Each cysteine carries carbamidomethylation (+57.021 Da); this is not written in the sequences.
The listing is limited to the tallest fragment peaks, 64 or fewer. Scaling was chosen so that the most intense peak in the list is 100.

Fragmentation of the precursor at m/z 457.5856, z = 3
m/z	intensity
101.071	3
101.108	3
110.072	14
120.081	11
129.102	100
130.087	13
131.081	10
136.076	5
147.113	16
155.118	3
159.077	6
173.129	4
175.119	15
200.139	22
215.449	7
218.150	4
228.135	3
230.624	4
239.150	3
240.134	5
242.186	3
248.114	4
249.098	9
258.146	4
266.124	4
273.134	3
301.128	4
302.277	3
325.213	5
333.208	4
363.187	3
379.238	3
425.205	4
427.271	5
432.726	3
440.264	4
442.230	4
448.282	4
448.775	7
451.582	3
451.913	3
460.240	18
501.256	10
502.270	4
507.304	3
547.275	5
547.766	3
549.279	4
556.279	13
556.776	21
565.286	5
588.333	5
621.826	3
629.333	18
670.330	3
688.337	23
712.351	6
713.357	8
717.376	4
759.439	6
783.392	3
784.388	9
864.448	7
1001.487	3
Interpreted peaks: 101.07 Imm-Q; 101.11 Imm-K; 110.07 Imm-H; 120.08 Imm-F; 129.10 y1-H2O; 130.09 y1-NH3; 147.11 y1; 230.62 y4^2+; 242.19 b2; 258.15 y2-H2O; 363.19 y3; 432.73 y7^2+; 442.23 y4-H2O; 451.58 prec-H2O^3+; 451.91 prec-NH3^3+; 460.24 y4; 501.26 y8^2+; 507.30 b4; 556.28 y9-H2O^2+; 556.78 y9-NH3^2+; 565.29 y9^2+; 588.33 y5; 629.33 y10^2+; 717.38 y6; 864.45 y7
Peptide: LKQHFEKPSEK (99%)
Modified residues: none | Elemental formula: C62H99N17O18 | Error: -0.3 ppm | Intensity explained: 56% | Bonds covered: 9 of 10 | Precursor neutral mass: 1369.735 Da | Residues whose order the peaks leave open: S9-E10

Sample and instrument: Proteins were digested with trypsin. The mass spectrometer used was Q Exactive HF-X, with HCD as the fragmentation method.